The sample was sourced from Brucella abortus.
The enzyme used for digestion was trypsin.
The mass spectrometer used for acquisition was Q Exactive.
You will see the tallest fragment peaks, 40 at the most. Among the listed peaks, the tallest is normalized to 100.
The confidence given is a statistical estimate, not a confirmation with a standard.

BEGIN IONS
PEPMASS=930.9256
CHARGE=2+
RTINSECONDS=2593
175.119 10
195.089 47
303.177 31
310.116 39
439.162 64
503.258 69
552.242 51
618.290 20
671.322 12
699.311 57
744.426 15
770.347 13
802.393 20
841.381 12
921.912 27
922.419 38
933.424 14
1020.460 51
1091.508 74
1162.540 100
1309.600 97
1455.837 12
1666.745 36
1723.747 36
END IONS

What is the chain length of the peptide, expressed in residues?
Residue count: 17.

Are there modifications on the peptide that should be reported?
None to report.

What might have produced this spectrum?
HGDELFAASSVEDAEQR 99%

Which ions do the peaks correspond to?
175.119 y1+
303.177 y2+
503.258 y4+
618.290 y5+
933.424 y8+
1020.460 y9+
1091.508 y10+
1162.540 y11+
1309.600 y12+
1666.745 y15+
1723.747 y16+
195.089 b2+
310.116 b3+
439.162 b4+
552.242 b5+
699.311 b6+
770.347 b7+
841.381 b8+
921.912 prec-H2O++
922.419 prec-NH3++

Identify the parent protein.
Acetyltransferase, GNAT family (BruAb2_0091, Q579Z2), residues 33 to 49.